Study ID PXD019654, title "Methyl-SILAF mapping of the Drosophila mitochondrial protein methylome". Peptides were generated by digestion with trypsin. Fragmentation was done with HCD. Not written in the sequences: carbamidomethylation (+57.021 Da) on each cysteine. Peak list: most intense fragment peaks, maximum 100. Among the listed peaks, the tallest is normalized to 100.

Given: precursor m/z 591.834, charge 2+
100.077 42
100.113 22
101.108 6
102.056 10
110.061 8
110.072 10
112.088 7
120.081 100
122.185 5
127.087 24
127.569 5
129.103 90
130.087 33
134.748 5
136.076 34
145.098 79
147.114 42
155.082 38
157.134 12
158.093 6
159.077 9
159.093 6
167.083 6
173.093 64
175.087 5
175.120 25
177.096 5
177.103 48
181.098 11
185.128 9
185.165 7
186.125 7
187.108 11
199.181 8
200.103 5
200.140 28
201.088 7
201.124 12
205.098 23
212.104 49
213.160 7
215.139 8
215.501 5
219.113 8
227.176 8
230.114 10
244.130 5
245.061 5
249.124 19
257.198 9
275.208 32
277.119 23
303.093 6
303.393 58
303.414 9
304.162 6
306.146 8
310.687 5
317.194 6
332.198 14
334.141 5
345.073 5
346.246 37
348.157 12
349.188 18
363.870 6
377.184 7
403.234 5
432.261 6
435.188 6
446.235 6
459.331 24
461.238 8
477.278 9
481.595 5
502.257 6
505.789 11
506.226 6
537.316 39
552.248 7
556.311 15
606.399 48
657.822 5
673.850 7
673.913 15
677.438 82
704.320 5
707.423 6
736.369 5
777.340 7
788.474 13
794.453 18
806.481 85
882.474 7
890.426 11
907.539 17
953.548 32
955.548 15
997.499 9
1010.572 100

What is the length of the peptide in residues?
The peptide is 11 residues long.

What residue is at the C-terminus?
It is lysine (K).

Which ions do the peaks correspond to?
y1 +K 147.11
y2 +K 275.21
y3 +A 346.25
y4 +L 459.33
y5 +F 606.40
y6 +A 677.44
y7 +E 806.48
y8 +F 953.55
y8^2+ 477.28
y9 +G 1010.57
y9^2+ 505.79
y10^2+ +T 556.31
b2 +AT 173.09
b3 +G 230.11
b4 +F 377.18
b5 +E 506.23
y1-H2O 129.10
y1-NH3 130.09
y2-H2O 257.20
y7-H2O 788.47
b2-H2O 155.08
b3-H2O 212.10
a2 145.10
a4 349.19
internal LA-CO 157.13
internal TG 159.08
internal GF-CO 177.10
internal LA 185.13
internal AK 200.14
internal EA 201.09
internal GF 205.10
internal AF 219.11
internal FE-CO 249.12
internal FE 277.12
internal TGF 306.15
internal AFL 332.20
internal GFE 334.14
internal FEA 348.16
internal AFLA 403.23
internal TGFE 435.19
internal EAFL 461.24
K immonium 101.11
E immonium 102.06
F immonium 120.08

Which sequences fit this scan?
ATGFEAFLAKK (very high)

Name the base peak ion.
m/z 1010.572 is identified as y9, representing the last 9 residues (GFEAFLAKK), charge 1+.

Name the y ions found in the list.
y1, y2, y3, y4, y5, y6, y7, y8, y9 and y10.